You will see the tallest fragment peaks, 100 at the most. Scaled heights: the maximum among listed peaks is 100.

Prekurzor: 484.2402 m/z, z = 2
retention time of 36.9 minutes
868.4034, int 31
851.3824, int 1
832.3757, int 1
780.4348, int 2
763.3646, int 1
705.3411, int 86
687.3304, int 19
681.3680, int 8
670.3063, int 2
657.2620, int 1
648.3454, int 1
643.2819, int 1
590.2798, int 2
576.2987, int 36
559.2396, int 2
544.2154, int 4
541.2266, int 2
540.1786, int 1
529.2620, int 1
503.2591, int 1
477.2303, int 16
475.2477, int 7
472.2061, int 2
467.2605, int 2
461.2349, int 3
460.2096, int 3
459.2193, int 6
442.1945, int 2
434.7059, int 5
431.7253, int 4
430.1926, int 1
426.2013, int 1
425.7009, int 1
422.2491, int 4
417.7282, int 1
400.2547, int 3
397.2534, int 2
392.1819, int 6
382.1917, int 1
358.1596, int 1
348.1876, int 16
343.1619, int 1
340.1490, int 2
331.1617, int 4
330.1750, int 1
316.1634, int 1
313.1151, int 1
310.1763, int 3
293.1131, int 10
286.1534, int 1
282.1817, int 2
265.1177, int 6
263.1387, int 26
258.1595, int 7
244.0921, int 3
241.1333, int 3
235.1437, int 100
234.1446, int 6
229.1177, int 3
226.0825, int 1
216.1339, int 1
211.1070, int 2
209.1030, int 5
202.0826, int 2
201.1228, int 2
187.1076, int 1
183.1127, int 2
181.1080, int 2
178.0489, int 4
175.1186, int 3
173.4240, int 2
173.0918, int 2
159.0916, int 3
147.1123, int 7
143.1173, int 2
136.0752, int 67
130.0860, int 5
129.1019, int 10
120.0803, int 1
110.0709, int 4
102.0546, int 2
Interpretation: VYEVENSK (confident)
Mods: none
Elemental formula: C42H66N10O16
Monoisotopic mass: 966.4658 Da
Intensity explained: 81%
Taxon: Enterocloster citroniae
Order taken from the database: none
Peak identities: {"imm. E": 102.0546, "y1-H2O": 129.1019, "y1-NH3": 130.0860, "imm. Y": 136.0752, "y1": 147.1123, "internal EV-CO": 201.1228, "internal NS": 202.0826, "internal EV-H2O": 211.1070, "y2-H2O": 216.1339, "internal EN-H2O": 226.0825, "internal EV": 229.1177, "y2": 234.1446, "a2": 235.1437, "internal EN": 244.0921, "b2": 263.1387, "internal YE-CO": 265.1177, "internal YE": 293.1131, "y3-H2O": 330.1750, "y3-NH3": 331.1617, "internal EVE-H2O": 340.1490, "internal VEN": 343.1619, "y3": 348.1876, "internal EVE": 358.1596, "b3": 392.1819, "y7-H2O++": 425.7009, "internal VENS": 430.1926, "y7++": 434.7059, "y4-H2O": 459.2193, "internal EVEN": 472.2061, "y4": 477.2303, "y5": 576.2987, "y6-H2O": 687.3304, "y6": 705.3411, "y7-NH3": 851.3824, "y7": 868.4034}

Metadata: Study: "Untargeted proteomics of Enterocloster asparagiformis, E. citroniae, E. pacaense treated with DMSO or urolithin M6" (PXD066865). Experimental condition: material: cell lysate; treatment: vehicle (DMSO); time: 4 h. Proteolytic enzyme: trypsin. The peptides were measured on Orbitrap Fusion.